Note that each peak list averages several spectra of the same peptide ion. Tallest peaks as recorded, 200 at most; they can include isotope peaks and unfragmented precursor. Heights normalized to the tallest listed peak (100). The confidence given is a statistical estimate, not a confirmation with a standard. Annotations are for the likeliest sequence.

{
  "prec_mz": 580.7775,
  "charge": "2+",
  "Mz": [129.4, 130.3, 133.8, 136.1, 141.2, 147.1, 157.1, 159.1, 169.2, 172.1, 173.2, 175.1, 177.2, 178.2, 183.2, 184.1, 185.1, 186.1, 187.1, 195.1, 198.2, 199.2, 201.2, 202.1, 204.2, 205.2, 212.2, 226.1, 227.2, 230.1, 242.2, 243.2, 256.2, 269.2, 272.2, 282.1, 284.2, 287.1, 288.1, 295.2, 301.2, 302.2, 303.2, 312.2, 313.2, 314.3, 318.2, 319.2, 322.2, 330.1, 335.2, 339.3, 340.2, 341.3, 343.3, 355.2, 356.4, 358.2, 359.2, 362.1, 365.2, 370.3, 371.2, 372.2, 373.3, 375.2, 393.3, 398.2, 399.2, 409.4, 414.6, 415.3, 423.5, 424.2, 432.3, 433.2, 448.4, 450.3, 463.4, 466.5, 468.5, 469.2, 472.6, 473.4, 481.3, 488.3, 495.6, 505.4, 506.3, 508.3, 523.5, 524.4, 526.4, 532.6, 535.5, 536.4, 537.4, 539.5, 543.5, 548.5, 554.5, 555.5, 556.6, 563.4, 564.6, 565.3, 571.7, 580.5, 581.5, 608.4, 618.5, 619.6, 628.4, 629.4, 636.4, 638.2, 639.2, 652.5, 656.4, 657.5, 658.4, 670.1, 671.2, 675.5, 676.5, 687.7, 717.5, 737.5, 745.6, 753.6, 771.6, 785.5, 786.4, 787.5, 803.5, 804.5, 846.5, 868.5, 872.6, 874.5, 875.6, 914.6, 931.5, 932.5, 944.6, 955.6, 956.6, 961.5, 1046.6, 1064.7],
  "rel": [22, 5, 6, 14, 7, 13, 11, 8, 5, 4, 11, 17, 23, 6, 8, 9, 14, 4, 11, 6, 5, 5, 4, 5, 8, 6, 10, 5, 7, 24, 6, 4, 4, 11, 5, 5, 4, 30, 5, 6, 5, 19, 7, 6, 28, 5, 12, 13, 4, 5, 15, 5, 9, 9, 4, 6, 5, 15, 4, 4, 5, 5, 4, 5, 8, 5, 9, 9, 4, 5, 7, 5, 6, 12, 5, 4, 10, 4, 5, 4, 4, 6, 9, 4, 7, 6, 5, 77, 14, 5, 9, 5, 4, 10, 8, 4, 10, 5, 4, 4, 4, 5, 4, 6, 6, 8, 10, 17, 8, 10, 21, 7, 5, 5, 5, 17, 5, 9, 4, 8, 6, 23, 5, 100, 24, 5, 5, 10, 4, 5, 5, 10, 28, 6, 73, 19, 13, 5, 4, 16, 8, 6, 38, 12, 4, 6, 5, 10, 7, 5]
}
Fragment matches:
y1 +R 175.1
y2 +C[Carbamidomethyl] 335.2
y3 +L 448.4
y4 +G 505.4
y5 +I 618.5
y6 +G 675.5
y7 +Q 803.5
y8 +A 874.5
y9 +G 931.5
y10 +N[Deamidated] 1046.6
b2 +NN[Deamidated] 230.1
b3 +G 287.1
b4 +A 358.2
b7 +QGI 656.4
y1-H2O 157.1
y2-NH3 318.2
y7-NH3 786.4
b2-H2O 212.2
b3-H2O 269.2
b4-H2O 340.2
b4-NH3 341.3
b5-NH3 469.2
a2 202.1
prec-H2O++ 571.7
b4 isotope 359.2
y4 isotope 506.3
y5 isotope 619.6
y6 isotope 676.5
y7-NH3 isotope 787.5
y7 isotope 804.5
y8 isotope 875.6
y9 isotope 932.5
Top candidate: NN[Deamidated]GAQGIGLC[Carbamidomethyl]R, probability 95%; N[Deamidated]NGAQGIGLC[Carbamidomethyl]R, probability 5%
Same sequence; the site is what is uncertain.
Modifications: deamidation on N2 and carbamidomethylation on C10
Share of listed intensity explained: 43%
Bond coverage: 10 of 10
Order not shown by the fragments: none

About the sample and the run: Species: Zea mays. The experiment used HCD for fragmentation. Low-resolution MS/MS; allow 0.5 m/z on fragment masses.